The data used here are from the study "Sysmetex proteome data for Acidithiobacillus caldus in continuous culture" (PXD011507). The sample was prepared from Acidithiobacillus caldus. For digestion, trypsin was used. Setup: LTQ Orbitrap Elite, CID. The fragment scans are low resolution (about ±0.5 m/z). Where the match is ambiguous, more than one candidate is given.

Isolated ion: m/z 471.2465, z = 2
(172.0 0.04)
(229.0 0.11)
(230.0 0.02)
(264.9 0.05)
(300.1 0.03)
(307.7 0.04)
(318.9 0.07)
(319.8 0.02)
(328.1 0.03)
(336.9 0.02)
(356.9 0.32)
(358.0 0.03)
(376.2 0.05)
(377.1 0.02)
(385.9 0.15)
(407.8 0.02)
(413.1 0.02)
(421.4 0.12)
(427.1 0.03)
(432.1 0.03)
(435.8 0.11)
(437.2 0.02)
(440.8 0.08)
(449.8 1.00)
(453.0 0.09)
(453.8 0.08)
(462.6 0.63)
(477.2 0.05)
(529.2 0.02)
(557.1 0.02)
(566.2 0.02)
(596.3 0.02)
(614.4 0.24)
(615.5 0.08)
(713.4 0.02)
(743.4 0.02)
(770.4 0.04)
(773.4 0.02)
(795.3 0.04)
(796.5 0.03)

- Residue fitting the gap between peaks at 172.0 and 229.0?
  The observed gap, 57.0, agrees with the residue mass of glycine (G), 57.0.

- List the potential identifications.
  (+43.01)-GAGVHTTGAK
Match probability: 85%

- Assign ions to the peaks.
  376.2  y4
477.2  y5
614.4  y6
307.7  y6²⁺
713.4  y7
356.9  y7²⁺
770.4  y8
385.9  y8²⁺
421.4  y9²⁺
172.0  b2
229.0  b3
328.1  b4
566.2  b6
795.3  b9
596.3  y6-H2O
300.1  a4
462.6  parent-H2O²⁺
615.5  y6 M+1